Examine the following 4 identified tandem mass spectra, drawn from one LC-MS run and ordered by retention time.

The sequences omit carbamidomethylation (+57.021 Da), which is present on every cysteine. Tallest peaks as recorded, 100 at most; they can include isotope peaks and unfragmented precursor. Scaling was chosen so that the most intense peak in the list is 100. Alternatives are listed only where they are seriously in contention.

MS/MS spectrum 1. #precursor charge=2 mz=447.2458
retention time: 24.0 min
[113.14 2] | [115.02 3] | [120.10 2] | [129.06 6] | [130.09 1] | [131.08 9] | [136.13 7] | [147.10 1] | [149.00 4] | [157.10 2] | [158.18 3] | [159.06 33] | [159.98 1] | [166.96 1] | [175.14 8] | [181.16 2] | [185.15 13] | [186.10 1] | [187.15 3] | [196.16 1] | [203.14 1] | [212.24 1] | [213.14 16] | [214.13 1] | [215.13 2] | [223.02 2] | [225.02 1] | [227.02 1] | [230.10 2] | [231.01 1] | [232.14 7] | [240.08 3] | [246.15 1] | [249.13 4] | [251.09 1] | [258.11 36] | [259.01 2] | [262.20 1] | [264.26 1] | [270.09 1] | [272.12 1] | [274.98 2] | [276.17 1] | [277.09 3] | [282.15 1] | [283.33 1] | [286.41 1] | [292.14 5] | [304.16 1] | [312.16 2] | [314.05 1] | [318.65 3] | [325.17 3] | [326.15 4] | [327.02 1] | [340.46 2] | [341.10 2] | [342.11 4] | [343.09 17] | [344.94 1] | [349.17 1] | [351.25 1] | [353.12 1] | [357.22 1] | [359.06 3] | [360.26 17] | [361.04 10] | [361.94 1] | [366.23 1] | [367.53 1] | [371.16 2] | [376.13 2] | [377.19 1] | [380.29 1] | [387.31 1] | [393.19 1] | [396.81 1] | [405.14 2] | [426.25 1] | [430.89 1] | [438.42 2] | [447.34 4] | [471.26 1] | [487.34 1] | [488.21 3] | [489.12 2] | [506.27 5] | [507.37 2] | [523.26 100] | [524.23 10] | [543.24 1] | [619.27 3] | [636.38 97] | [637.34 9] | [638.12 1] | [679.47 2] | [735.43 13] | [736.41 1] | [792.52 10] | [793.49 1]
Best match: TGVIYQGR (confidence 99%)
Fragment assignments:
ion	m/z
y1	175.14
y2	232.14
y3	360.26
y4	523.26
y5	636.38
y5++	318.65
y6	735.43
y7	792.52
b2	159.06
b3	258.11
b4	371.16
y1-H2O	157.10
y1-NH3	158.18
y2-NH3	215.13
y3-H2O	342.11
y3-NH3	343.09
y5-NH3	619.27
b3-H2O	240.08
a2	131.08
parent-H2O++	438.42
imm Y	136.13
y4 isotope	524.23
y5 isotope	637.34
y6 isotope	736.41
y7 isotope	793.49

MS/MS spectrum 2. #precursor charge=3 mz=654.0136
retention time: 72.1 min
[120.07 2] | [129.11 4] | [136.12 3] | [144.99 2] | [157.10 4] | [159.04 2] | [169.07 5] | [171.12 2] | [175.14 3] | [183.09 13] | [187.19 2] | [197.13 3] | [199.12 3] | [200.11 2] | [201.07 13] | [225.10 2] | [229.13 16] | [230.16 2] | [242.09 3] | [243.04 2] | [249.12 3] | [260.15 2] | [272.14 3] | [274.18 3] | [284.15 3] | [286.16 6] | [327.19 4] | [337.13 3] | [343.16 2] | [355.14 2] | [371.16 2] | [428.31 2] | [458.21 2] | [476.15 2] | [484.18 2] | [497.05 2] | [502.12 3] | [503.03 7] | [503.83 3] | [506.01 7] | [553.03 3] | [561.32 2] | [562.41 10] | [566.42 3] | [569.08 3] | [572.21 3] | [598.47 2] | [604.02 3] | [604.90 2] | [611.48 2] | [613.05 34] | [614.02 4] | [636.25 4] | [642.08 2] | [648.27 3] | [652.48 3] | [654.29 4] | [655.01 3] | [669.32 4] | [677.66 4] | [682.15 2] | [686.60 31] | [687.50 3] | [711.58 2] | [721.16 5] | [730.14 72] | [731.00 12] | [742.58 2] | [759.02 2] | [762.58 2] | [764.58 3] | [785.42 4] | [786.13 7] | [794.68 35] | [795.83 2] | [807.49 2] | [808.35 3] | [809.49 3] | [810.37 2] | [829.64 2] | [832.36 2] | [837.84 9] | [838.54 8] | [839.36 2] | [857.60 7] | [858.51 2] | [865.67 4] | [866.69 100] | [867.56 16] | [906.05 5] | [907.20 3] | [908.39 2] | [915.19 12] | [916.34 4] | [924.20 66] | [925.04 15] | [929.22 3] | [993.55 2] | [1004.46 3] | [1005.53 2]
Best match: LDGSESFTIQNVAGLRPR (confidence 99%)
Fragment assignments:
ion	m/z
y1	175.14
y2	272.14
y10++	562.41
y11++	613.05
y12++	686.60
y13++	730.14
y14++	794.68
y15++	837.84
y16++	866.69
y17++	924.20
b2	229.13
b3	286.16
y17-H2O++	915.19
a2	201.07
imm F	120.07

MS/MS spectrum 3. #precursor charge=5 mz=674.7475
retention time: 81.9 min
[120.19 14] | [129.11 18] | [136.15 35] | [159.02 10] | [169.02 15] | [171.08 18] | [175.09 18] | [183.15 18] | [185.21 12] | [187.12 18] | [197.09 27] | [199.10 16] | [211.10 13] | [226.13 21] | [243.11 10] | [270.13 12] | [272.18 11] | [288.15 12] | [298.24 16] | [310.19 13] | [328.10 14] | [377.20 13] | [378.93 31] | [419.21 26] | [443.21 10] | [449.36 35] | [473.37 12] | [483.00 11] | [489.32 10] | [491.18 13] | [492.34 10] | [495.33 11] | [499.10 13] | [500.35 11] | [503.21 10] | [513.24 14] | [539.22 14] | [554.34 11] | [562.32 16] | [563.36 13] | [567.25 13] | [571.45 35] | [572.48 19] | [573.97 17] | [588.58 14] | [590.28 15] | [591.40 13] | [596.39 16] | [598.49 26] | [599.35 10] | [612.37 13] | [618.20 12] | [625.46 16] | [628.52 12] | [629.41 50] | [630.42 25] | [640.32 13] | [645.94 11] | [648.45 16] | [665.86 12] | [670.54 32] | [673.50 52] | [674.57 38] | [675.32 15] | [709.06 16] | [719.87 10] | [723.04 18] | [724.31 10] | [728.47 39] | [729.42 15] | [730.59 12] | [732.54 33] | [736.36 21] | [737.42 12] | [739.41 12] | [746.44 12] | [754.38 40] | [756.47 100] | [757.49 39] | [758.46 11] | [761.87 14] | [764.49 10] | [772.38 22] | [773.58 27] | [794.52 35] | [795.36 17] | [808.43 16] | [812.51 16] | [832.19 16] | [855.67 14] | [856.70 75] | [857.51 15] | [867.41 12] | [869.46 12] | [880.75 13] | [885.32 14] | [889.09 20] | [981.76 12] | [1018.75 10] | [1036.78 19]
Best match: MHETVSSLLGSAPQATDVEAPTEYVPAVSVRK (confidence 99%)
Fragment assignments:
ion	m/z
y4	489.32
y5	588.58
y7	756.47
y7++	378.93
y8	855.67
y9	1018.75
y16++	880.75
b4	499.10
b7	772.38
b8	885.32
b7-H2O	754.38
b14++ or y20+++	719.87
imm Y	136.15
y7 isotope	757.49

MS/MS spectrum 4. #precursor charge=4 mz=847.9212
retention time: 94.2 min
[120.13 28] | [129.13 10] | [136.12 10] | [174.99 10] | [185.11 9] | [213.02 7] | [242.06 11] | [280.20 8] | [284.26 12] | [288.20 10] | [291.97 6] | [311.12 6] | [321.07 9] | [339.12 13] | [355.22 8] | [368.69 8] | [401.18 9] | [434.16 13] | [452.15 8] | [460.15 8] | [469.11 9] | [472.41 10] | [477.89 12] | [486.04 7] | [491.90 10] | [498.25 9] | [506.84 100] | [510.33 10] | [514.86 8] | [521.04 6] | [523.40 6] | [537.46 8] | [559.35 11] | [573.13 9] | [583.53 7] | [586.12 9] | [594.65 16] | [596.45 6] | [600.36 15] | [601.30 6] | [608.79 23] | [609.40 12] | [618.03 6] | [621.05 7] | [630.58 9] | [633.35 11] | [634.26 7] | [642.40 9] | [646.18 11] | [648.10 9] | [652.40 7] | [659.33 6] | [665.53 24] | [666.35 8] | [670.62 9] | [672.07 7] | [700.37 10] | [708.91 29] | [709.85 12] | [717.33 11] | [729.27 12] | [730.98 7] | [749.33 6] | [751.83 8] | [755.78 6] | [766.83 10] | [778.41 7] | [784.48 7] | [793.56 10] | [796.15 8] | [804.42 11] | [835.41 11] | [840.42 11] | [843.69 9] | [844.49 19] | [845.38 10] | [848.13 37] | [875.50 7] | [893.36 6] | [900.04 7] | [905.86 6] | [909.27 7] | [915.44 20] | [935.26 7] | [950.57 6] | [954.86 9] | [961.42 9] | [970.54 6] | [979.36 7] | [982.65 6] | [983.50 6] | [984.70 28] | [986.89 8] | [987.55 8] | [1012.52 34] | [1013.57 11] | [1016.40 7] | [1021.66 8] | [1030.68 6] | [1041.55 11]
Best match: AKANHVDFVYAISPGPSICFSDPADEQALLR (confidence 99%)
Fragment assignments:
ion	m/z
y1	174.99
y2	288.20
y3	401.18
y4	472.41
y5	600.36
y6	729.27
y7	844.49
y8	915.44
y9	1012.52
y9++	506.84
y18++	986.89
y19++	1030.68
b6++	311.12
b7++	368.69
b9++	491.90
b11++	608.79
b12++	665.53
b13++	708.91
imm F	120.13
y5 isotope	601.30
y7 isotope	845.38
y9 isotope	1013.57

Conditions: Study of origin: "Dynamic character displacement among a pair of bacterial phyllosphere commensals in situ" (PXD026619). The study's record names Rhizobium sp. Leaf68 and Sphingomonas sp. Leaf257. Two leaf commensal bacteria, Sphingomonas Leaf257 and Rhizobium Leaf68, were recovered from Arabidopsis phyllosphere after mono- or co-colonization and their proteomes compared. Growth on agar served as a reference to in planta conditions. The aim was to test whether co-occurrence shifts proteome allocation. Digest: trypsin. The spectra come from Orbitrap Fusion, and fragmentation was by HCD. Fragment m/z values are accurate only to about 0.5.